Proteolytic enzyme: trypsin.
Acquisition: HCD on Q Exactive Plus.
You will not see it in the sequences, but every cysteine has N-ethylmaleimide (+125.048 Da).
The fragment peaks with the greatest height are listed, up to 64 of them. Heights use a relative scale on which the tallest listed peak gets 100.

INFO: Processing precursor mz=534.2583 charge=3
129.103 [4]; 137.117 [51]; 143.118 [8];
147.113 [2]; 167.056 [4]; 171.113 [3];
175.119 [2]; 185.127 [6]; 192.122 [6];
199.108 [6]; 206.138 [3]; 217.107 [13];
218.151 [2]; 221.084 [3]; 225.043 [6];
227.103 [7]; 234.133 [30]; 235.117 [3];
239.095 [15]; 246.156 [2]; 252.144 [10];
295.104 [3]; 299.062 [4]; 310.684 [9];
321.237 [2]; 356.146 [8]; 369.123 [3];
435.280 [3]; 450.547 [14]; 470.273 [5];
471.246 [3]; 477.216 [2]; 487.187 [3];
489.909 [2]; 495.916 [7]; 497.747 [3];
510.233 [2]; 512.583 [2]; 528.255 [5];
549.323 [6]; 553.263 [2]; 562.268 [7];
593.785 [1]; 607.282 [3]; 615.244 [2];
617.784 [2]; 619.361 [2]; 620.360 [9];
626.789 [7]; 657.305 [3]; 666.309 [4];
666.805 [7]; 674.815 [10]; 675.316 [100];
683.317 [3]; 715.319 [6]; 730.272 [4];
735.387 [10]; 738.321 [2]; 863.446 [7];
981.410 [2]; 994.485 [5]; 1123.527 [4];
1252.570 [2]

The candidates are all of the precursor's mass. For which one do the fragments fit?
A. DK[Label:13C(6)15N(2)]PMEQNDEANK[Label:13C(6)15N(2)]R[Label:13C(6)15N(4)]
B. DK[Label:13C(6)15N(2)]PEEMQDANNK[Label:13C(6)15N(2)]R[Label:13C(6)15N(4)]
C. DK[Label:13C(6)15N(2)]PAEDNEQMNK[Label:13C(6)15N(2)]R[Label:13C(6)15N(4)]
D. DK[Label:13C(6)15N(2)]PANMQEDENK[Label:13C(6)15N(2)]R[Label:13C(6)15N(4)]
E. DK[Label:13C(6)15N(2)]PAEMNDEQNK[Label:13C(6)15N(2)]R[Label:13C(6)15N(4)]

B fits best. Number of matched b and y ions: 7 for A, 19 for B, 7 for C, 7 for D and 7 for E.

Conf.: 0.99
Annotated peaks: 185.127 (y1); 199.108 (int(PE-CO)); 227.103 (int(PE)); 234.133 (b2-H2O); 235.117 (b2-NH3); 252.144 (b2); 310.684 (y5(2+)); 321.237 (y2); 356.146 (int(PEE)); 435.280 (y3); 450.547 (y11(3+)); 487.187 (int(PEEM)); 495.916 (y12(3+)); 497.747 (y8(2+)); 528.255 (prec-H2O(3+)); 549.323 (y4); 553.263 (y9-H2O(2+)); 562.268 (y9(2+)); 607.282 (b5); 615.244 (int(PEEMQ)); 617.784 (y10-H2O(2+)); 620.360 (y5); 626.789 (y10(2+)); 666.309 (y11-H2O(2+)); 666.805 (y11-NH3(2+)); 675.316 (y11(2+)); 730.272 (int(PEEMQD)); 735.387 (y6); 738.321 (b6); 863.446 (y7); 981.410 (b8); 994.485 (y8); 1123.527 (y9); 1252.570 (y10)